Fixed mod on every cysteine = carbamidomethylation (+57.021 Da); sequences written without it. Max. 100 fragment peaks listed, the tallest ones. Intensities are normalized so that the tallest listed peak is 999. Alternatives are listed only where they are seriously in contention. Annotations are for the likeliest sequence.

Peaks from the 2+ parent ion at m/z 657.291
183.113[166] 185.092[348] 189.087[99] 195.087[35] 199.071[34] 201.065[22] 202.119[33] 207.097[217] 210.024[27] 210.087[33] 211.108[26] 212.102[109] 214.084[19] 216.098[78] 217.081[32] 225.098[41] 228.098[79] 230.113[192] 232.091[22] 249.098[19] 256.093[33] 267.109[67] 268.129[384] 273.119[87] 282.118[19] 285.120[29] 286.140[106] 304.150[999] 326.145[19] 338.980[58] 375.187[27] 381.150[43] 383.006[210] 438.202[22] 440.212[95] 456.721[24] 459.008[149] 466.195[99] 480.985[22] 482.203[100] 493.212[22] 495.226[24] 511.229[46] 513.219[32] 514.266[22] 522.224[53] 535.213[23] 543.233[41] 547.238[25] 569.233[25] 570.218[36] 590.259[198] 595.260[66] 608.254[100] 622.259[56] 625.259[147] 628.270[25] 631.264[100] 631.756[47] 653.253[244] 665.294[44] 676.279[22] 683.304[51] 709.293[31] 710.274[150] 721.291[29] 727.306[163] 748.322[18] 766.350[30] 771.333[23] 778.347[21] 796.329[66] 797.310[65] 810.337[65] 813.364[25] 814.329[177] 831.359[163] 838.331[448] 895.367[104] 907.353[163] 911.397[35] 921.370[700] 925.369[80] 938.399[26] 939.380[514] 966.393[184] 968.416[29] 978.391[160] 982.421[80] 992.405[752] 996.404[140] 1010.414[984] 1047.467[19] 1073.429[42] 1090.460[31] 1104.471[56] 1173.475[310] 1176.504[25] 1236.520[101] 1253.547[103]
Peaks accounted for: no assignments
Top candidate: no peptide assigned

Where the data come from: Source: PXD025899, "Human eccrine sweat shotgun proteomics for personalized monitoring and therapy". The sample was obtained from Homo sapiens. Sample conditions: material: eccrine sweat; clinical group: healthy. The enzyme used for digestion was trypsin. The data come from Q Exactive Plus. Charge deconvolution was applied to those fragments whose charge was readable.